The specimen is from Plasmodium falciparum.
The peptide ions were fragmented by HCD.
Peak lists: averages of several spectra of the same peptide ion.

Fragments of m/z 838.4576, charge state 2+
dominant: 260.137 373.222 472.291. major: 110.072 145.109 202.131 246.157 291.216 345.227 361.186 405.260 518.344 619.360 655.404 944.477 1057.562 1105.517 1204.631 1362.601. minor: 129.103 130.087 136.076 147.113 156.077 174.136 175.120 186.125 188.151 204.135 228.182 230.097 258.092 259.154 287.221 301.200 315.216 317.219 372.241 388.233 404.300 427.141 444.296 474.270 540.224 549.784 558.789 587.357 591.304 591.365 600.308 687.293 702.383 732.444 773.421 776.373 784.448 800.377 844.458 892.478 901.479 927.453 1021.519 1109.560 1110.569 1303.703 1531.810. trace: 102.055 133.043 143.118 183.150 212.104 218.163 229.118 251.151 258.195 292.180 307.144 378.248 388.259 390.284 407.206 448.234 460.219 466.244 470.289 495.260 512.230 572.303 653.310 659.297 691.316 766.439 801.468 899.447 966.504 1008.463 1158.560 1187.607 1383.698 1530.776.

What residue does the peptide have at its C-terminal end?
That is lysine (K).

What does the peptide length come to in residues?
Length: 11 residues.

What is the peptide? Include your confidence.
1. (itraq4)-DIVFIC(cam)EHLNK(itraq4) (confident)

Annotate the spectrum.
* 472.291 = b3
* 373.222 = b2
* 260.137 = b1
* 405.260 = y2
* 619.360 = b4
* 291.216 = y1
* 518.344 = y3
* 655.404 = y4
* 1204.631 = y8
* 944.477 = y6
* 145.109 = intact tag
* 110.072 = imm. H
* 345.227 = a2
* 1057.562 = y7
* 444.296 = a3
* 732.444 = b5
* 784.448 = y5
* 591.365 = a4
* 1303.703 = y9
* 427.141 = int C(cam)EH
* 388.233 = y2-NH3
* 540.224 = int IC(cam)EH
* 927.453 = y6-NH3
* 1021.519 = b7
* 892.478 = b6
* 133.043 = imm. C(cam)
* 251.151 = int HL
* 766.439 = y5-H2O
* 1187.607 = y8-NH3
* 102.055 = imm. E

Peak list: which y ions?
y1, y2, y3, y4, y5, y6, y7, y8 and y9.